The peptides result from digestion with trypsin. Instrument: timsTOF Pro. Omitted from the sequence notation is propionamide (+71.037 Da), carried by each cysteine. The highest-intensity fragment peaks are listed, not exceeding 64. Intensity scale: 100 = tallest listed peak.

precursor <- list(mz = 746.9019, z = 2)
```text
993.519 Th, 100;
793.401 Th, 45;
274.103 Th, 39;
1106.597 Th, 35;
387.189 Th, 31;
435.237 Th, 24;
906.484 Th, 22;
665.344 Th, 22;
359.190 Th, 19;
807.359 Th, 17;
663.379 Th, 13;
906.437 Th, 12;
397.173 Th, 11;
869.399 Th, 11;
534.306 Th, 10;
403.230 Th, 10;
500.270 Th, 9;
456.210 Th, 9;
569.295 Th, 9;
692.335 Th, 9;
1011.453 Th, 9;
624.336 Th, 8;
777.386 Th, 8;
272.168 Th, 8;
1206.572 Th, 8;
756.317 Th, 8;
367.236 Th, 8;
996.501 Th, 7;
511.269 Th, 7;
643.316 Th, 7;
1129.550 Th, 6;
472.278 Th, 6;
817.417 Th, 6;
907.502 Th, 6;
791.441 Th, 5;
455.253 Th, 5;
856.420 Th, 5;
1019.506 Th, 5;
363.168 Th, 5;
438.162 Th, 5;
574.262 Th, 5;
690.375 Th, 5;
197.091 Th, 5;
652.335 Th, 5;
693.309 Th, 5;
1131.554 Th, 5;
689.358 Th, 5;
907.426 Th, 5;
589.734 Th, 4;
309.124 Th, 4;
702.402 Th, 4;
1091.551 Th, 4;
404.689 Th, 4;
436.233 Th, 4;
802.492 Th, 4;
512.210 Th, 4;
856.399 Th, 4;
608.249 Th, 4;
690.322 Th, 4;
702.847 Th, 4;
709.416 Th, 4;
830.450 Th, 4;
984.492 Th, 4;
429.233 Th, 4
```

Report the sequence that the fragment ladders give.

Precursor: m/z 746.9019; charge: 2+; neutral mass: 1491.789 Da.

Starting from water plus a proton (19.018), the y series reads from the C-terminus:
y2 272.168: +253.150 = possibly P + R (order not shown)
y3 435.237: +163.069 = Y
y4 534.306: +99.069 = V
y5 665.344: +131.038 = M
y6 793.401: +128.057 = Q
y7 906.484: +113.083 = L/I
y8 993.519: +87.035 = S
y9 1106.597: +113.078 = L/I
Taking the last y ion from MH+ leaves 386.20 = an unassigned stretch

b series, read from the N-terminus, beginning at a proton (1.007):
b? 274.103: +273.096 = possibly C(+71.04) + V, or S + W (order not shown)
b? 387.189: +113.086 = L/I
b? 500.270: +113.081 = L/I

These singly charged ions give only part of the sequence: {273.096}LLSLQMVY{253.150}. I and L are not distinguished.

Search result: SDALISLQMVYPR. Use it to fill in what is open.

273.096 Da is SDA, whose residues add up to 273.096.
253.150 Da is PR, whose residues add up to 253.154.
Total: 1491.776 Da calculated, 1491.789 Da from the precursor.

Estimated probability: 0.99
Peak annotations: 272.17 -> y2 | 274.10 -> b3 | 359.19 -> a4 | 387.19 -> b4 | 435.24 -> y3 | 472.28 -> a5 | 500.27 -> b5 | 534.31 -> y4 | 569.30 -> b6-H2O | 665.34 -> y5 | 793.40 -> y6 | 906.48 -> y7 | 993.52 -> y8 | 1106.60 -> y9